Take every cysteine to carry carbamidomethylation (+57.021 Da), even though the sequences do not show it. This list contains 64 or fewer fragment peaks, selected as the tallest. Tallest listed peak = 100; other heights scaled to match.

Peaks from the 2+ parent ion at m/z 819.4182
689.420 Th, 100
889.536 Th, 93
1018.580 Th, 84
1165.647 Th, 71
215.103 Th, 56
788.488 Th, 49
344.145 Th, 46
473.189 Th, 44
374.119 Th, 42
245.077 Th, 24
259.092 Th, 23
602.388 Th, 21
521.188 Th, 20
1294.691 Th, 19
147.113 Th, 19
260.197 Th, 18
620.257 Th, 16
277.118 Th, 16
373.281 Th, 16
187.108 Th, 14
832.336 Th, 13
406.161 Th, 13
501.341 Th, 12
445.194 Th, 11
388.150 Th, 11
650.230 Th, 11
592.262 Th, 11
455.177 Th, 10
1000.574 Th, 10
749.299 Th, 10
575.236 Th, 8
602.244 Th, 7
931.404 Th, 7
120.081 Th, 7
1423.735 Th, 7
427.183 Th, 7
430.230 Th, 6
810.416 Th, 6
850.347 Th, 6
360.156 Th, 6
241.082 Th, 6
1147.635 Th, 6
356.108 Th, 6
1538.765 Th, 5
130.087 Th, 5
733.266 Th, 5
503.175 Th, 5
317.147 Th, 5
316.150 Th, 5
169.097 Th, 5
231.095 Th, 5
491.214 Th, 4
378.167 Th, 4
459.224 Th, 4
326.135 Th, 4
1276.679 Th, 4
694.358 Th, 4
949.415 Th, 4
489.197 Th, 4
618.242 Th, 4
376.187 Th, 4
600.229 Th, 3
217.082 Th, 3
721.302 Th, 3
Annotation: 120.08 immonium F | 130.09 y1-NH3 | 147.11 y1 | 187.11 a2 | 215.10 b2 | 217.08 int. DE-CO | 231.10 int. ET | 241.08 int. EE-H2O | 245.08 int. DE | 259.09 int. EE | 260.20 y2 | 277.12 int. EF | 316.15 a3 | 317.15 int. STQ | 326.14 b3-H2O | 344.15 b3 | 356.11 int. DEE-H2O | 360.16 int. FET-H2O | 373.28 y3 | 374.12 int. DEE | 378.17 int. FET | 388.15 int. EEF-H2O | 406.16 int. EEF | 430.23 int. STQL | 445.19 a4 | 455.18 b4-H2O | 473.19 b4 | 501.34 y4 | 521.19 int. DEEF | 592.26 a5 | 602.24 b5-H2O | 602.39 y5 | 620.26 b5 | 689.42 y6 | 721.30 a6 | 749.30 b6 | 788.49 y7 | 810.42 p-H2O^2+ | 832.34 b7-H2O | 850.35 b7 | 889.54 y8 | 931.40 b8-H2O | 949.42 b8 | 1000.57 y9-H2O | 1018.58 y9 | 1147.64 y10-H2O | 1165.65 y10 | 1276.68 y11-H2O | 1294.69 y11 | 1423.74 y12 | 1538.77 y13
Candidates:
- VDEEFETVSTQLLK: 99%
Chemical formula: C72H116N16O27 | Monoisotopic mass: 1636.8196 Da | Precursor mass error: +1.4 ppm | Share of listed intensity explained: 94% | Bonds covered: 13 of 13 | Neutral mass: 1636.822 Da

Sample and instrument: Fragmented using HCD. These are synthetic peptides, not a digest.